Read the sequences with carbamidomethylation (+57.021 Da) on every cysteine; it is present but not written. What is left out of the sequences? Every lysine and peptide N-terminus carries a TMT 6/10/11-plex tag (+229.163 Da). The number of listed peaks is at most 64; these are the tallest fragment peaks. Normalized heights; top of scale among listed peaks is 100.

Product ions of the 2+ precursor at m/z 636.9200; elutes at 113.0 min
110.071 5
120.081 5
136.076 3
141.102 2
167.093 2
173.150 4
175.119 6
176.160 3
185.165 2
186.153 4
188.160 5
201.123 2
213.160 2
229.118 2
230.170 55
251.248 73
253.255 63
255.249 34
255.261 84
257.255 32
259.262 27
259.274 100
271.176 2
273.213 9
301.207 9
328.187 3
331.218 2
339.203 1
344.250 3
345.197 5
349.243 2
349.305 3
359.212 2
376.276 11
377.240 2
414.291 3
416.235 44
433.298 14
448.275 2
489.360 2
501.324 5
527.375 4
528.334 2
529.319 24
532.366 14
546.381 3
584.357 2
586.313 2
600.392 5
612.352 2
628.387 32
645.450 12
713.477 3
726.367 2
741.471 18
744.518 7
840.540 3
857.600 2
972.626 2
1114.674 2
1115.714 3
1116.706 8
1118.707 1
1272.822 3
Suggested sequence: ADIVIVGK
Estimated confidence: 0.99
Calculated mass: 1271.8219 Da | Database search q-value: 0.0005 | Protein: Electron transfer flavoprotein subunit beta (MGAL_10B014513, A0A8B6FWX7) | Species: Mytilus galloprovincialis | Precursor neutral mass: 1271.825 Da
Peak labels: {"230.170": "tag ion", "273.213": "a1", "301.207": "b1", "328.187": "internal-DIV", "376.276": "y1", "416.235": "b2", "433.298": "y2", "501.324": "a3", "529.319": "b3", "532.366": "y3", "600.392": "a4", "628.387": "b4", "645.450": "y4", "713.477": "a5", "741.471": "b5", "744.518": "y5", "840.540": "b6", "857.600": "y6", "972.626": "y7", "1272.822": "prec"}

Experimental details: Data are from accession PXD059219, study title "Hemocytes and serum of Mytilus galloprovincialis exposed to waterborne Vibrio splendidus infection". Species sampled: Mytilus galloprovincialis. Sample details: run type: fraction series; material: hemocytes; tmt mix: 5 control and 5 Vibrio splendidus infected pools; fraction: high pH fraction 6. The enzyme used for digestion was trypsin. Acquisition instrument: LTQ Orbitrap Elite.